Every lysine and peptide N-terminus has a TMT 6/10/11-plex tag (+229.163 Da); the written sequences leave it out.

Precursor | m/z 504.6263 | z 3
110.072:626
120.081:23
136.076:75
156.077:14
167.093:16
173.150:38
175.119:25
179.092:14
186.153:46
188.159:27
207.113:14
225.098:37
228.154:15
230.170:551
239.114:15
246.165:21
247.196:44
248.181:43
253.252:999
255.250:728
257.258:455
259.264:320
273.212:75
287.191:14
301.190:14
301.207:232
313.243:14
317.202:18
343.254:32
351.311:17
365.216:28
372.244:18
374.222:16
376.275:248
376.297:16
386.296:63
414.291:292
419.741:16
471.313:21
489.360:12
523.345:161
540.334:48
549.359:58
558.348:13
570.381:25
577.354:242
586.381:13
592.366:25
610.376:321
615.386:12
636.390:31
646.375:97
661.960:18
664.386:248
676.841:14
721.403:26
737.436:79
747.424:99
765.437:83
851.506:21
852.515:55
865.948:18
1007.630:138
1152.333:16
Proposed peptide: ALYSTHSFK
ID confidence: firm, 99%
Mods: only the fixed ones
Calculated mass: 1510.8550 Da
Matched intensity: 51%
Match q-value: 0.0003
Source protein: Uncharacterized protein (KIW84_043309, A0A9D4XH58)
Measured neutral mass: 1510.857 Da
Order not shown by the fragments: none
Interpreted peaks:
- Imm-H, 110.07
- tag ion, 230.17
- y3, 610.38
- b2, 414.29
- b4, 664.39
- y1, 376.28
- b3, 577.35
- b1, 301.21
- y2, 523.35
- b4-H2O, 646.38
- b5, 765.44
- a5, 737.44
- a1, 273.21
- Imm-Y, 136.08
- a2, 386.30
- a3, 549.36
- internal HS, 225.10
- a4, 636.39
- y4-H2O^2+, 365.22
- y3-H2O, 592.37
- Imm-F, 120.08
- y4^2+, 374.22
- internal TH, 239.11

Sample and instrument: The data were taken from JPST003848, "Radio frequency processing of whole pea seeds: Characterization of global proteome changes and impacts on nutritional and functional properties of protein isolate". Species of origin: Lathyrus oleraceus subsp. oleraceus. The sample: material: seed protein isolate. The enzyme used for digestion was trypsin. Instrument = Q Exactive.